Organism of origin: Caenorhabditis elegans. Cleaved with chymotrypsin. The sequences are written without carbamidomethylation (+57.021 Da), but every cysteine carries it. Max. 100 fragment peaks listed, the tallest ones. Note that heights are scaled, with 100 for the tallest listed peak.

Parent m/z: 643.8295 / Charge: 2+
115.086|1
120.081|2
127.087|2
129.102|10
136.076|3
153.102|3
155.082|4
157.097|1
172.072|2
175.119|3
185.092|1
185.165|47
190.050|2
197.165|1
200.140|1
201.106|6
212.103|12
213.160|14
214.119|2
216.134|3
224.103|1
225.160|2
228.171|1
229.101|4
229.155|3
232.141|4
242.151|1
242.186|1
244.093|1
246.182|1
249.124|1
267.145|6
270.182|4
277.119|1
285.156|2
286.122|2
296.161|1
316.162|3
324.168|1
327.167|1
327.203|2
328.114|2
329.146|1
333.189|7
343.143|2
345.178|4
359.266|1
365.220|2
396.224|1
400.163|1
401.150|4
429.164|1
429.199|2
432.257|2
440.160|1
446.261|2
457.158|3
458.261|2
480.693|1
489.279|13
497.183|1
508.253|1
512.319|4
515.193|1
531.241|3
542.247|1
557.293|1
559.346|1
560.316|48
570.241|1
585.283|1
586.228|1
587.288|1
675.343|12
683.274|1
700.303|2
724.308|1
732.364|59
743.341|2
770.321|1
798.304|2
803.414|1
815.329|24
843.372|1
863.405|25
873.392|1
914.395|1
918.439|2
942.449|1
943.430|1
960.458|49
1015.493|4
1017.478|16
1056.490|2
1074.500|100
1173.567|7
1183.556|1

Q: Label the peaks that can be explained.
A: 175.119 (y1+) | 232.141 (y2+) | 333.189 (y3+) | 432.257 (y4+) | 489.279 (y5+) | 560.316 (y6+) | 675.343 (y7+) | 732.364 (y8+) | 863.405 (y9+) | 960.458 (y10+) | 1017.478 (y11+) | 1074.500 (y12+) | 1173.567 (y13+) | 587.288 (y13++) | 213.160 (b2+) | 270.182 (b3+) | 327.203 (b4+) | 316.162 (y3-NH3+) | 942.449 (y10-H2O+) | 943.430 (y10-NH3+) | 1056.490 (y12-H2O+) | 185.165 (a2+) | 242.186 (a3+) | 127.087 (int. GP-CO) | 129.102 (int. VG-CO) | 155.082 (int. GP) | 157.097 (int. VG) | 201.106 (int. PM-CO) | 212.103 (int. GGP) | 214.119 (int. VGG) | 229.101 (int. PM) | 244.093 (int. GDA) | 286.122 (int. GPM) | 343.143 (int. GGPM) | 401.150 (int. PMGD)

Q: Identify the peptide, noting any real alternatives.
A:
* IVGGPMGDAGVTGR	0.99

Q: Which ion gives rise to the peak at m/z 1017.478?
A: m/z 1017.478, ion y11+, the last 11 residues (GPMGDAGVTGR), charge 1+.

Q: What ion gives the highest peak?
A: Peak m/z 1074.500 -> y12+: the last 12 residues (GGPMGDAGVTGR), charge 1+.

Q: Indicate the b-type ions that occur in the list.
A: b2, b3 and b4.

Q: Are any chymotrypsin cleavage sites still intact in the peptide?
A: No site was missed.